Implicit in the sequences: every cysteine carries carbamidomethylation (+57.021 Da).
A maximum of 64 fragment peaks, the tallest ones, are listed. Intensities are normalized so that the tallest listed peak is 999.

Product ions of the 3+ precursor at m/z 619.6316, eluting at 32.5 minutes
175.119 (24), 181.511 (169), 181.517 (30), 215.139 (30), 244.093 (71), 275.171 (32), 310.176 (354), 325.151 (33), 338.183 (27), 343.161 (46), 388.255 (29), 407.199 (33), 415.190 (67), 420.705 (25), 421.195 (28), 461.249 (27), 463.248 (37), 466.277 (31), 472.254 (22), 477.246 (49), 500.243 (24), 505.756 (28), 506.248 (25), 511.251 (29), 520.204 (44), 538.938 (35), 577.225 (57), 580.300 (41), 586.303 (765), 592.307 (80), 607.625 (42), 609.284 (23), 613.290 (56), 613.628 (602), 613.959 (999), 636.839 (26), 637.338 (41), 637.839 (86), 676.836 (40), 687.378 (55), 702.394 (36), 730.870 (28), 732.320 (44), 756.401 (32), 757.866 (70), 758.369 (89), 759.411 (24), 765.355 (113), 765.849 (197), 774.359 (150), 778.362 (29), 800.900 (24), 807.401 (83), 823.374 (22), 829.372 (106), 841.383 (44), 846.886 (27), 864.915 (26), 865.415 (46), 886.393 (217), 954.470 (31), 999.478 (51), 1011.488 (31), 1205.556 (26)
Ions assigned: 310.176 -> y2, 732.320 -> y6, 829.372 -> y7, 415.190 -> y7++, 886.393 -> y8, 999.478 -> y9, 500.243 -> y9++, 757.866 -> y13++, 807.401 -> y14++, 864.915 -> y15++, 244.093 -> b2, 343.161 -> b3, 774.359 -> b14++, 1205.556 -> y11-H2O, 325.151 -> b3-H2O, 841.383 -> b7-NH3, 420.705 -> b7-H2O++, 421.195 -> b7-NH3++, 954.470 -> b8-NH3, 477.246 -> b8-H2O++, 1011.488 -> b9-NH3, 505.756 -> b9-H2O++, 506.248 -> b9-NH3++, 765.355 -> b14-H2O++, 765.849 -> b14-NH3++, 846.886 -> b15-H2O++, 613.628 -> parent-H2O+++, 613.959 -> parent-NH3+++, 338.183 -> int SHL, 466.277 -> int KSHL, 520.204 -> int PGSYD, 758.369 -> y13++ 13C, 865.415 -> y15++ 13C
Top hit: QDVYKSHLGPGSYDYK [99%]
Modified residues: none | Bond coverage: 8 of 15 | Protein match: Uncharacterized protein (CHLRE_12g496100v5, A8JGP1) | Taxon: Chlamydomonas reinhardtii | Measured neutral mass: 1855.873 Da

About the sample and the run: Source organism: Chlamydomonas reinhardtii. Sample details: strain: CC-4422 (dhc1b-3, mt+); genotype: dhc1b-3 temperature-sensitive dynein-2 heavy chain mutant; material: cilia; treatment: 34 °C for 10 hours, in situ DSSO cross-linking; medium: Tris-acetate-phosphate (TAP); extract: DSSO cross-linked peptides, size exclusion chromatography fraction; fraction: SEC B12. Cleavage enzyme: trypsin. Note that the instrument was Orbitrap Eclipse.